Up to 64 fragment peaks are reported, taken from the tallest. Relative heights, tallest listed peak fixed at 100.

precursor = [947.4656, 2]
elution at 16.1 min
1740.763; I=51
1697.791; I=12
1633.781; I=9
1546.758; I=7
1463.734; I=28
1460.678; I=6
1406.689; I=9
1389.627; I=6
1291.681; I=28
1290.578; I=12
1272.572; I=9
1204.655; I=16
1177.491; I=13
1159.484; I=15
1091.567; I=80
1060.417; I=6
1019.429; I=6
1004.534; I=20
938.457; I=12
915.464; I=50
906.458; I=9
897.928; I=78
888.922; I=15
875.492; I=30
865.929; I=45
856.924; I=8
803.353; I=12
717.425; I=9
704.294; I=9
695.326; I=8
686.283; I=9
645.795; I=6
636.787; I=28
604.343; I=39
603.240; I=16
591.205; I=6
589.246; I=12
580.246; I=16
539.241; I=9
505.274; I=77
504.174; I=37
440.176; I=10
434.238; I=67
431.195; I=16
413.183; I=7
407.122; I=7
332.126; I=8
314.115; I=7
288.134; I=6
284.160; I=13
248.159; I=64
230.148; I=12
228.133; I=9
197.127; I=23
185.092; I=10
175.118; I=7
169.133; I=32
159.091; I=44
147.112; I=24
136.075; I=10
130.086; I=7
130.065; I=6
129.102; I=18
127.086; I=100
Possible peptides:
* VPSM(ox)GDSISEGTIVAWTK	very strong
PTMs: oxidation on M4 | Error: -1.2 ppm | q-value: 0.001 | From protein: Dihydrolipoyllysine-residue succinyltransferase component of 2-oxoglutarate dehydrogenase complex, mitochondrial (odhB, Q869Y7) | Residues: 78-95 | Measured neutral mass: 1892.917 Da | Residues the ladder does not order: G5-D6, G11-T12
Fragment matches: 129.102: y1-H2O, 130.086: y1-NH3, 147.112: y1, 159.091: immonium W, 169.133: a2, 185.092: PS internal, 197.127: b2, 230.148: y2-H2O, 248.159: y2, 284.160: b3, 288.134: WT internal, 314.115: PSM(ox)-H2O internal, 332.126: PSM(ox) internal, 407.122: SM(ox)GD internal, 413.183: b4-H2O, 431.195: b4, 434.238: y3, 504.174: PSM(ox)GD internal, 505.274: y4, 539.241: b6-CH4SO, 591.205: PSM(ox)GDS internal, 603.240: b6, 604.343: y5, 717.425: y6, 803.353: b8, 865.929: y17-CH4SO++, 875.492: y8, 888.922: y17-H2O++, 897.928: y17++, 915.464: p-CH4SO++, 938.457: p-H2O++, 1004.534: y9, 1019.429: b10, 1091.567: y10, 1159.484: b12-H2O, 1177.491: b12, 1204.655: y11, 1272.572: b13-H2O, 1290.578: b13, 1291.681: y12, 1460.678: b15, 1463.734: y14, 1546.758: y15-CH4SO, 1697.791: y16

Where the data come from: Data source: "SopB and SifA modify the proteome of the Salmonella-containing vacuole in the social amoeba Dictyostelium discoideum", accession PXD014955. The study's record names Dictyostelium discoideum and Salmonella enterica subsp. enterica serovar Typhimurium str. 14028S. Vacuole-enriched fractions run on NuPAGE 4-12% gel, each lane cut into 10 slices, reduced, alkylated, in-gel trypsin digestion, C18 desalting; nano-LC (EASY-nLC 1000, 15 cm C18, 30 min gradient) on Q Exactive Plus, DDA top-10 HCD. Sample details: fraction: gel slice 6. Protease: trypsin. Tandem mass spectra were obtained by HCD.